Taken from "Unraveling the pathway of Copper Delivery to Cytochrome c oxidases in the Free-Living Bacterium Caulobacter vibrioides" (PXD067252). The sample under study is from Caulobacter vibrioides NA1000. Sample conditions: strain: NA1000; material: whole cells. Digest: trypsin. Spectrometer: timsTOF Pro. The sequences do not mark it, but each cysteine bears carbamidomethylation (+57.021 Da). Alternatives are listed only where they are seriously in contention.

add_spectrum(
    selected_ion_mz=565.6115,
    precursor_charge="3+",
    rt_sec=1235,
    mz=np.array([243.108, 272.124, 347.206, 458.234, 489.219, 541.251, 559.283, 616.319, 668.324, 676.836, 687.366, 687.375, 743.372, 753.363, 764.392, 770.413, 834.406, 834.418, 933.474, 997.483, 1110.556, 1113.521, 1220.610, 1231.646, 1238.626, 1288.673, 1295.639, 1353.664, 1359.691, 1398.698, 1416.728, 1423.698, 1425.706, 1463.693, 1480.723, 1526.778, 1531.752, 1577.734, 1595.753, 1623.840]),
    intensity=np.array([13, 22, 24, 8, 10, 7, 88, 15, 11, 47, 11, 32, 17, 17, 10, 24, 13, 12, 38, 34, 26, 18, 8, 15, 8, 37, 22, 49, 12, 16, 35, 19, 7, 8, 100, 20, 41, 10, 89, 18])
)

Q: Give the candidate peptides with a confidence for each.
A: VDGAGGQLYM[Oxidation]KPDTAR (99%)

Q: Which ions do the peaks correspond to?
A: internal-GGQ at 243.108, b3 at 272.124, y3 at 347.206, y5 at 559.283, y12-NH3++ at 668.324, y12++ at 676.836, y6 at 687.375, y7-CH4SO at 770.413, y7 at 834.418, y8-CH4SO at 933.474, y8 at 997.483, y9 at 1110.556, y10-H2O at 1220.610, y11-CH4SO at 1231.646, y10 at 1238.626, y12-CH4SO at 1288.673, y11 at 1295.639, y14-CH4SO at 1416.728, y13 at 1423.698, y14-NH3 at 1463.693, y14 at 1480.723, y15-CH4SO at 1531.752, y15-H2O at 1577.734, y15 at 1595.753

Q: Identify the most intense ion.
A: Assignment for m/z 1480.723: y14, i.e. the last 14 residues (GAGGQLYMKPDTAR), charge 1+.

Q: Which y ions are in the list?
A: y3, y5, y6, y7, y8, y9, y10, y11, y12, y13, y14 and y15.

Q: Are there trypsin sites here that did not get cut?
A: None were missed.

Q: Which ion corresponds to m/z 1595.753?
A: Ion y15 is the peak at m/z 1595.753: the last 15 residues (DGAGGQLYMKPDTAR), charge 1+.